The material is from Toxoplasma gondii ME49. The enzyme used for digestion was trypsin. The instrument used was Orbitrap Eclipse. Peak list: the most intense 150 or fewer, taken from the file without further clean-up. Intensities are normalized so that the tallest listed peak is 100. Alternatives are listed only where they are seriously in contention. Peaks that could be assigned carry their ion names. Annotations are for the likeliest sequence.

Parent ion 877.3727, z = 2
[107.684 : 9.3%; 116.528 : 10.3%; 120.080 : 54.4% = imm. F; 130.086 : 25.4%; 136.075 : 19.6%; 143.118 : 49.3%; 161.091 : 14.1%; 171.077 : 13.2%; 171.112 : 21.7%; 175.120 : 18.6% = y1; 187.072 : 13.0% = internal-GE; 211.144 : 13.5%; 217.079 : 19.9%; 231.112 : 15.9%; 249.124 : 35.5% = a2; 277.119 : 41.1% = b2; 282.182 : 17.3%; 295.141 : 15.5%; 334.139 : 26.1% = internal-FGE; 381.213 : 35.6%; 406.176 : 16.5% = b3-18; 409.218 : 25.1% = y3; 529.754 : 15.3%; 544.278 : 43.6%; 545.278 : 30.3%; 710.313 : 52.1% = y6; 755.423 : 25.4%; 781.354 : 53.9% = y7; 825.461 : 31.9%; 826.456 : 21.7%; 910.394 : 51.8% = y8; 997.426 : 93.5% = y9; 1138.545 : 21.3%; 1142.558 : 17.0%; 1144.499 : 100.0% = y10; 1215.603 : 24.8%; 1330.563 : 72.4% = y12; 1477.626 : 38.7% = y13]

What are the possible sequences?
EFFGEFSEAGEDSFR
ID confidence: 99%
Could also be: none found